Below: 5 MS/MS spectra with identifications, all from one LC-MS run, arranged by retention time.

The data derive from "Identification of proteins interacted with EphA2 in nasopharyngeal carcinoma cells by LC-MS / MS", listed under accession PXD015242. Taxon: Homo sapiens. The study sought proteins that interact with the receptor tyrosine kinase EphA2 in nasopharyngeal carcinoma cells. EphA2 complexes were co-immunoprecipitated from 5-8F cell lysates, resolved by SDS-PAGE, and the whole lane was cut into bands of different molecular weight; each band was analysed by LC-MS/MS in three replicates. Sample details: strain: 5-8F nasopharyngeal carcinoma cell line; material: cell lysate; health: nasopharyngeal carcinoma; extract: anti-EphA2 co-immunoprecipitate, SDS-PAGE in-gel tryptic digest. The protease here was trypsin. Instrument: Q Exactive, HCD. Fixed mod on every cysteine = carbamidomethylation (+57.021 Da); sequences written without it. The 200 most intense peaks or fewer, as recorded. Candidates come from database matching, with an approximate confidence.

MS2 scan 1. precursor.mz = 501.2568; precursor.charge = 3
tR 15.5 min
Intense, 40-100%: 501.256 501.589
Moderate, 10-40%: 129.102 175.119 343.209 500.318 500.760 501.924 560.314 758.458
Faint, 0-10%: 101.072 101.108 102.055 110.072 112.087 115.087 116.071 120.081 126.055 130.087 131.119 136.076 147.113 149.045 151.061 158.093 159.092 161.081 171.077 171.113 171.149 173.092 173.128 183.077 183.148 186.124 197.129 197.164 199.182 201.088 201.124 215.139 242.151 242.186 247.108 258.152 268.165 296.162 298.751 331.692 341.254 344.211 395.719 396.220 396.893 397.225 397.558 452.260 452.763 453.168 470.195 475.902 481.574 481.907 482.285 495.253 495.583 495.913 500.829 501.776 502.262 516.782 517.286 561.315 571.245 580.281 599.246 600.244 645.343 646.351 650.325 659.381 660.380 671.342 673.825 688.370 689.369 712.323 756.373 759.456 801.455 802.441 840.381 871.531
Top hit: (pyro)-QRDSEIMQQKQK
Match confidence: 90%
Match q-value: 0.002
Source protein: Small EDRK-rich factor 2 (SERF2, P84101)
Residues: 38-49
Species: Homo sapiens
Observed mass: 1500.749 Da
Stretches of unproven order: Q1-S4, Q8-Q11
Labelled peaks:
147.113  y1
659.381  y5
395.719  y6^2
452.260  y7^2
516.782  y8^2
470.195  b4
599.246  b5
712.323  b6
129.102  y1-18
130.087  y1-17
453.168  b4-17
571.245  a5
495.253  precursor-18^3
495.583  precursor-17^3
501.256  precursor^3
101.072  imm(Q)
101.108  imm(K)
102.055  imm(E)
112.087  imm(R-17)
396.220  y6^2 M+1
452.763  y7^2 M+1
495.913  precursor-17^3 M+1
501.589  precursor^3 M+1
501.924  precursor^3 M+2
502.262  precursor^3 M+3
517.286  y8^2 M+1
600.244  b5 M+1
660.380  y5 M+1

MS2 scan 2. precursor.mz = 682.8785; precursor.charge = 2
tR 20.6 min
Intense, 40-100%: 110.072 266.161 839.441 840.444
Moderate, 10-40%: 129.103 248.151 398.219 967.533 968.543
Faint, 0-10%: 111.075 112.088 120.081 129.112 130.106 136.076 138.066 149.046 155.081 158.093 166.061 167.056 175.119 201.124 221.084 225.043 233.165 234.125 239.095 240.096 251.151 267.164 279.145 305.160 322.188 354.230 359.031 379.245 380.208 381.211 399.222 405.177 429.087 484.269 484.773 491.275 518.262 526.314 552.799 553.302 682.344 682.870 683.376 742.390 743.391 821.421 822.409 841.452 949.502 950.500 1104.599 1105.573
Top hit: FIHKPGSYIFR
Match confidence: 99%
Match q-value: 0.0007
Source protein: E3 ubiquitin-protein ligase CBL (CBL, P22681)
Residues: 284-294
Species: Homo sapiens
Observed mass: 1363.742 Da
Stretches of unproven order: F1-I2, G6-I9
Labelled peaks:
175.119  y1
322.188  y2
742.390  y6
839.441  y7
967.533  y8
484.269  y8^2
1104.599  y9
552.799  y9^2
398.219  b3
526.314  b4
158.093  y1-17
305.160  y2-17
821.421  y7-18
822.409  y7-17
950.500  y8-17
380.208  b3-18
233.165  a2
155.081  int PG
251.151  int IH
266.161  int HK
379.245  int IHK
405.177  int PGSY
518.262  int PGSYI
110.072  imm(H)
112.088  imm(R-17)
120.081  imm(F)
129.112  imm(R)
136.076  imm(Y)
111.075  imm(H) M+1
267.164  int HK M+1
381.211  b3-18 M+1
399.222  b3 M+1
484.773  y8^2 M+1
553.302  y9^2 M+1
743.391  y6 M+1
840.444  y7 M+1
841.452  y7 M+2
968.543  y8 M+1

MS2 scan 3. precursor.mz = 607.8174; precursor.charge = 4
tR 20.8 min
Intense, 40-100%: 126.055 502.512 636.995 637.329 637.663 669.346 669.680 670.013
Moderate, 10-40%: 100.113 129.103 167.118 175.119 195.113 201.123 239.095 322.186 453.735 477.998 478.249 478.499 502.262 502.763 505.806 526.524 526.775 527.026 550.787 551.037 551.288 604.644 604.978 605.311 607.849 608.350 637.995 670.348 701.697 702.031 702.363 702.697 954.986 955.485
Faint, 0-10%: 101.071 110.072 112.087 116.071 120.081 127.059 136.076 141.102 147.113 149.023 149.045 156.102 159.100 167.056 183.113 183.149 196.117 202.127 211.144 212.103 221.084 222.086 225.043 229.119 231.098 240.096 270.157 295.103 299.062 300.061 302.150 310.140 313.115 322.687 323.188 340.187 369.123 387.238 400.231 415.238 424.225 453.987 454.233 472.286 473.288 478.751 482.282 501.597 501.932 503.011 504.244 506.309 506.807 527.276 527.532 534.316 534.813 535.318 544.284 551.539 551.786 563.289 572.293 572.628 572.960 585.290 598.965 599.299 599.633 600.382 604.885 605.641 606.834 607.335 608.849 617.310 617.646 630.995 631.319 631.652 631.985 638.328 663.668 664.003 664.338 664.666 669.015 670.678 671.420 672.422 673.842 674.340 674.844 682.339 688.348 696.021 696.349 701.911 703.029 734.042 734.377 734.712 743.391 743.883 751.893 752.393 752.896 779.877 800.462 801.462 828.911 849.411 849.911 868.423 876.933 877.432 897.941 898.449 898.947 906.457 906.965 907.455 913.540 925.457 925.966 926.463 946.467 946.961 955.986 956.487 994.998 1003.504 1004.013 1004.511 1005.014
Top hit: DLPPPPPPDRPYSVGAESRPQR
Match confidence: 99%
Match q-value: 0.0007
Source protein: E3 ubiquitin-protein ligase CBL (CBL, P22681)
Residues: 541-562
Species: Homo sapiens
Observed mass: 2427.240 Da
Stretches of unproven order: D1-L2, P8-D9, P11-E17, S18-R19, P20-Q21
Labelled peaks:
175.119  y1
400.231  y3
322.186  y5^2
673.842  y12^2
751.893  y13^2
501.597  y13^3
572.293  y15^3
906.457  y16^2
604.644  y16^3
954.986  y17^2
636.995  y17^3
1003.504  y18^2
669.346  y18^3
701.697  y19^3
526.524  y19^4
734.042  y20^3
550.787  y20^4
229.119  b2
270.157  y4-17^2
897.941  y16-17^2
946.467  y17-17^2
994.998  y18-17^2
502.262  b5-18
201.123  a2
310.140  int PPD
504.244  int PPPPD
101.071  imm(Q)
112.087  imm(R-17)
136.076  imm(Y)
202.127  a2 M+1
322.687  y5^2 M+1
323.188  y5^2 M+2
501.932  y13^3 M+1
526.775  y19^4 M+1
527.026  y19^4 M+2
527.276  y19^4 M+3
551.037  y20^4 M+1
551.288  y20^4 M+2
551.539  y20^4 M+3
572.628  y15^3 M+1
572.960  y15^3 M+2
604.978  y16^3 M+1
605.311  y16^3 M+2
605.641  y16^3 M+3
637.329  y17^3 M+1
637.663  y17^3 M+2
637.995  y17^3 M+3
669.680  y18^3 M+1
670.013  y18^3 M+2
670.348  y18^3 M+3
674.340  y12^2 M+1
674.844  y12^2 M+2
702.031  y19^3 M+1
702.363  y19^3 M+2
702.697  y19^3 M+3
734.377  y20^3 M+1
734.712  y20^3 M+2
752.393  y13^2 M+1
752.896  y13^2 M+2
898.449  y16-17^2 M+1
898.947  y16-17^2 M+2
906.965  y16^2 M+1
946.961  y17-17^2 M+1
955.485  y17^2 M+1
955.986  y17^2 M+2
956.487  y17^2 M+3
1004.013  y18^2 M+1
1004.511  y18^2 M+2
1005.014  y18^2 M+3

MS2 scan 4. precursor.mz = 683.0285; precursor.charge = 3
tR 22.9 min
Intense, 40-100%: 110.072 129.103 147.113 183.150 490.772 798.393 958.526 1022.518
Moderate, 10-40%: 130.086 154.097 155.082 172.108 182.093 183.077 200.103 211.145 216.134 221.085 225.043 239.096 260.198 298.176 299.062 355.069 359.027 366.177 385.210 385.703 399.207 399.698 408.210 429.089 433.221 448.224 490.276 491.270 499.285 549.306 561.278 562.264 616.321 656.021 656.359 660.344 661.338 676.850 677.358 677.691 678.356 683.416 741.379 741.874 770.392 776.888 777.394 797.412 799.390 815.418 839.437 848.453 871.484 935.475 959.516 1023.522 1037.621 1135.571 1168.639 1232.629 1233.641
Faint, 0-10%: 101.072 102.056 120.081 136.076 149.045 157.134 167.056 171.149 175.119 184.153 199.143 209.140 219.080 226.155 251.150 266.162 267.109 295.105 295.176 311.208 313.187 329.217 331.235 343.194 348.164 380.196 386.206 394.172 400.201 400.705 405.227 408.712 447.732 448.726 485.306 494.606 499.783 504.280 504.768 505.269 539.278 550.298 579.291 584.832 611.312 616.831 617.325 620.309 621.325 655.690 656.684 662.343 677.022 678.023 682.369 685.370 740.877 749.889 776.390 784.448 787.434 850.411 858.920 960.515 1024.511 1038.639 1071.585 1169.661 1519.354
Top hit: QALHEVHPISSGLEAM(ox)ALK
Match confidence: 99%
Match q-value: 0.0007
Source protein: E3 ubiquitin-protein ligase CBL (CBL, P22681)
Residues: 207-225
Species: Homo sapiens
Observed mass: 2046.064 Da
Stretches of unproven order: Q1-A2, H4-E5, V6-H7, P8-I9, G12-L13, A15-M16
Labelled peaks:
147.113  y1
260.198  y2
331.235  y3
549.306  y5
848.453  y8
935.475  y9
1022.518  y10
616.831  y12^2
200.103  b2
313.187  b3
579.291  b5
815.418  b7
408.210  b7^2
685.370  b13^2
749.889  b14^2
858.920  b16^2
129.103  y1-18
130.086  y1-17
485.306  y5-64
871.484  y9-64
958.526  y10-64
584.832  y12-64^2
182.093  b2-18
183.077  b2-17
295.176  b3-18
433.221  b4-17
561.278  b5-18
562.264  b5-17
660.344  b6-18
661.338  b6-17
797.412  b7-18
798.393  b7-17
399.207  b7-18^2
399.698  b7-17^2
447.732  b8-18^2
448.224  b8-17^2
504.280  b9-18^2
504.768  b9-17^2
620.309  b12-17^2
676.850  b13-17^2
740.877  b14-18^2
741.379  b14-17^2
776.390  b15-18^2
776.888  b15-17^2
850.411  b16-17^2
101.072  a1
172.108  a2
677.022  precursor-18^3
677.358  precursor-17^3
183.150  int PI-28
211.145  int PI
219.080  int AM(ox)
251.150  int LH
267.109  int HE
298.176  int PIS
348.164  int HEV-18
366.177  int HEV
380.196  int LHE
385.210  int PISS
102.056  imm(E)
110.072  imm(H)
184.153  int PI-28 M+1
400.201  b7-17^2 M+1
400.705  b7-17^2 M+2
408.712  b7^2 M+1
448.726  b8-17^2 M+1
505.269  b9-17^2 M+1
662.343  b6-17 M+1
677.691  precursor-17^3 M+1
678.023  precursor-17^3 M+2
741.874  b14-17^2 M+1
777.394  b15-17^2 M+1
799.390  b7-17 M+1
1023.522  y10 M+1

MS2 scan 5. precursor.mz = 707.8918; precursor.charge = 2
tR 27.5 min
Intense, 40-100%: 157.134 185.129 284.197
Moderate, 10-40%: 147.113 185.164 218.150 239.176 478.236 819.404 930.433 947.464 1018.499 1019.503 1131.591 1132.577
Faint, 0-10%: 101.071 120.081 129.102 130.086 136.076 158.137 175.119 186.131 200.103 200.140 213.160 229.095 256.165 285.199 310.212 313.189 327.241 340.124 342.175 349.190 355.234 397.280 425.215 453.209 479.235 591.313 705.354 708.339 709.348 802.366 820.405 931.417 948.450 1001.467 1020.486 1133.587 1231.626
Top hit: ALVIAQNNIEMAK
Match confidence: 99%
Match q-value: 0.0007
Source protein: E3 ubiquitin-protein ligase CBL (CBL, P22681)
Residues: 877-889
Species: Homo sapiens
Observed mass: 1413.769 Da
Stretches of unproven order: A1-L2
Labelled peaks:
147.113  y1
218.150  y2
349.190  y3
478.236  y4
591.313  y5
705.354  y6
819.404  y7
947.464  y8
1018.499  y9
1131.591  y10
185.129  b2
284.197  b3
397.280  b4
129.102  y1-18
130.086  y1-17
200.140  y2-18
802.366  y7-17
930.433  y8-17
1001.467  y9-17
157.134  a2
185.164  int LV-28
200.103  int AQ
213.160  int LV
229.095  int NN
313.189  int IAQ
342.175  int NNI
101.071  imm(Q)
158.137  a2 M+1
186.131  b2 M+1
285.199  b3 M+1
479.235  y4 M+1
820.405  y7 M+1
1019.503  y9 M+1